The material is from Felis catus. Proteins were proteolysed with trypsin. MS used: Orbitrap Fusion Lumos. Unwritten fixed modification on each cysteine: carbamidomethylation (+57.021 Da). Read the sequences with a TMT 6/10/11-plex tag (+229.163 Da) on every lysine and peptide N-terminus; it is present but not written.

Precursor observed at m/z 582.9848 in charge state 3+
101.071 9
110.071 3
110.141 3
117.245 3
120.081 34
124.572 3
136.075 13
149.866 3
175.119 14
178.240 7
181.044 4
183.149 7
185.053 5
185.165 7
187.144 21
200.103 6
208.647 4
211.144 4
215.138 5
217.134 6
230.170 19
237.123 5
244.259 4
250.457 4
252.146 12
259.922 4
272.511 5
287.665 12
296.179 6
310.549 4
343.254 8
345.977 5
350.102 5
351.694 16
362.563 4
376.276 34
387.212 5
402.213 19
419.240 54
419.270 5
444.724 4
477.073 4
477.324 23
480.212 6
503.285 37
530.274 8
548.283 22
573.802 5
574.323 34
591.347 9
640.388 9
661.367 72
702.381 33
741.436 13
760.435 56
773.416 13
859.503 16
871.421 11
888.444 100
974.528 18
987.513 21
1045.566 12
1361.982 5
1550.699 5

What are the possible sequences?
LCAQADVVLEPFR [very high, 99%]

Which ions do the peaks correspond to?
888.444: b6, 661.367: y5, 760.435: y6, 419.240: y3, 503.285: b2, 574.323: b3, 120.081: imm. F, 702.381: b4, 548.283: y4, 987.513: b7, 402.213: y3-NH3, 230.170: tag ion, 974.528: y8, 859.503: y7, 175.119: y1, 773.416: b5, 1045.566: y9, 871.421: b6-NH3, 101.071: imm. Q, 343.254: b1, 530.274: y4-H2O, 200.103: internal AQ

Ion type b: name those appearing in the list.
b1, b2, b3, b4, b5, b6 and b7.

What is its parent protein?
Alpha-methylacyl-CoA racemase (SLC45A2, A0ABI7Y157), residues 69 to 81.

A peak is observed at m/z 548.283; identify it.
m/z 548.283 is due to y4, that is, the last 4 residues (EPFR), charge 1+.

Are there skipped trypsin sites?
It has none.